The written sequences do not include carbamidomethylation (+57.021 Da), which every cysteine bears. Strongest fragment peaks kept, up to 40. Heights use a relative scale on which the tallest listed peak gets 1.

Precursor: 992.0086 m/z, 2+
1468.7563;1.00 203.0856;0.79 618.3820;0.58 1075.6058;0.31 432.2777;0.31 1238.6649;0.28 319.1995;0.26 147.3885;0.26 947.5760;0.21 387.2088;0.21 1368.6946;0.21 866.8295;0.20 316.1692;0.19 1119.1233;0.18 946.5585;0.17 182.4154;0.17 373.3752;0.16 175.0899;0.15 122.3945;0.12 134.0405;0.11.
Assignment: MAIAQTEYETQVSVLTAK, probability 0.99
Modifications: none
Formula: C86H143N21O30S
Theoretical neutral mass: 1982.0030 Da
Precursor mass error: -0.2 ppm
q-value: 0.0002
Protein match: CAP-Gly domain-containing linker protein 1-like isoform X1 (LOC113491690, A0A7E5V8H7)
Position in protein: 650-667
Fragment assignments: 175.0899 = a2+, 203.0856 = b2+, 316.1692 = b3+, 319.1995 = y3+, 387.2088 = b4+, 432.2777 = y4+, 618.3820 = y6+, 946.5585 = y9+, 1075.6058 = y10+, 1238.6649 = y11+, 1468.7563 = y13+

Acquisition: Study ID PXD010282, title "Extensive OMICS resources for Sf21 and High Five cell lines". The study covers Spodoptera frugiperda and Trichoplusia ni. Sample details: strain: High Five; material: cells; extract: tryptic peptides, high pH reversed-phase prefractionated; method: MaxQuant Andromeda peak list, HCD FTMS. enzyme=trypsin. Fragment m/z values are singly charged equivalents where a charge could be assigned, and as recorded otherwise.